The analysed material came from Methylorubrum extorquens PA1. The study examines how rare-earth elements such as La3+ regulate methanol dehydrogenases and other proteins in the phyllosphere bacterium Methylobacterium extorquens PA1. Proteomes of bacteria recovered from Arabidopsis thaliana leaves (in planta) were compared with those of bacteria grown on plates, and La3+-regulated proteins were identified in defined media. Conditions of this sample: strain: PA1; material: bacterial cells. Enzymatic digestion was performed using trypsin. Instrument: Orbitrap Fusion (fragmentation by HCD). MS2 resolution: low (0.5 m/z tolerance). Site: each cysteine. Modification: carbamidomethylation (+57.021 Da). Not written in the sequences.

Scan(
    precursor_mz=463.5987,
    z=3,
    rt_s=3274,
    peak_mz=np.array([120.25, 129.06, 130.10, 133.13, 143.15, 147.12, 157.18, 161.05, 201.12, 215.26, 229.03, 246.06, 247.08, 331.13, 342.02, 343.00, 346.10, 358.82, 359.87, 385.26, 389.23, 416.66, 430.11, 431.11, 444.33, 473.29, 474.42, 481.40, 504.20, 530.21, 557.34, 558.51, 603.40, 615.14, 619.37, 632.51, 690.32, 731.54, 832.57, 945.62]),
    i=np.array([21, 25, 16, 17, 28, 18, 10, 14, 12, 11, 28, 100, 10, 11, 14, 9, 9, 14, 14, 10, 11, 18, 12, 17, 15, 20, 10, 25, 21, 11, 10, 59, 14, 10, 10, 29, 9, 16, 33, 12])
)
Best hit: CIGLITVKDIEK (very high, 99%)
Error: -0.2 ppm
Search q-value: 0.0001
Source protein: Inosine-5'-monophosphate dehydrogenase (guaB, A0A1S1P243)
Location: 200-211
Residues whose order the peaks leave open: I10-E11
Ions assigned:
m/z 147.12: y1+
m/z 389.23: y3+
m/z 504.20: y4+
m/z 632.51: y5+
m/z 731.54: y6+
m/z 832.57: y7+
m/z 945.62: y8+
m/z 473.29: y8++
m/z 530.21: y9++
m/z 558.51: y10++
m/z 615.14: y11++
m/z 331.13: b3+
m/z 444.33: b4+
m/z 133.13: a1+
m/z 246.06: a2+
m/z 557.34: b5+ or b10++